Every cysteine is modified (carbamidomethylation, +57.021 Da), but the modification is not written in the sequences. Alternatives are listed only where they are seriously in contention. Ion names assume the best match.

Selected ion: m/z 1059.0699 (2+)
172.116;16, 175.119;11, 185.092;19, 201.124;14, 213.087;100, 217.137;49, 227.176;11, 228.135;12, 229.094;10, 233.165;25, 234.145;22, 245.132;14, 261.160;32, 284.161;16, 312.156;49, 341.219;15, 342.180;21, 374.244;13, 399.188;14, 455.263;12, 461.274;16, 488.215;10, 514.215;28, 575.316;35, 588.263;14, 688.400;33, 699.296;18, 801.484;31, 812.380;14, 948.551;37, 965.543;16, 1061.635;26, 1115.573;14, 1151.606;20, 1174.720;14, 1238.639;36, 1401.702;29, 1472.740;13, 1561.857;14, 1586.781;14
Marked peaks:
m/z 234.145: y2+ +SK
m/z 461.274: y4+ +NI
m/z 575.316: y5+ +N
m/z 688.400: y6+ +L
m/z 801.484: y7+ +L
m/z 948.551: y8+ +F
m/z 1061.635: y9+ +L
m/z 1174.720: y10+ +L
m/z 1561.857: y14+
m/z 245.132: b2+ +ML
m/z 217.137: a2+
m/z 312.156: internal-PDV
m/z 341.219: internal-LLN
m/z 342.180: internal-LNN
m/z 374.244: internal-LLF
m/z 399.188: internal-PDVS
m/z 455.263: internal-LLNN
m/z 514.215: internal-PDVSD
Peptide call: MLPDVSDGQLLFLLNNISK
Match probability: 99%
Mods: none
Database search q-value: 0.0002
Protein match: site-specific DNA-methyltransferase (adenine-specific) (hsdM, D5RDS5)
Position in protein: 355-373
Residues the ladder does not order: M1-L2, P3-V5, S6-Q9, N16-I17, S18-K19

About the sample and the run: The sample comes from Fusobacterium nucleatum subsp. nucleatum ATCC 23726. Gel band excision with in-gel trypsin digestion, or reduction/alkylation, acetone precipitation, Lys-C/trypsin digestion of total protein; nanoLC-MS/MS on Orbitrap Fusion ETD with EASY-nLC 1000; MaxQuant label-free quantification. Sample conditions: strain: ATCC 23726; material: cells; genome: NZ_CP028109.1. Proteins were cut into peptides with trypsin. Instrument: Orbitrap Fusion; fragmentation: HCD.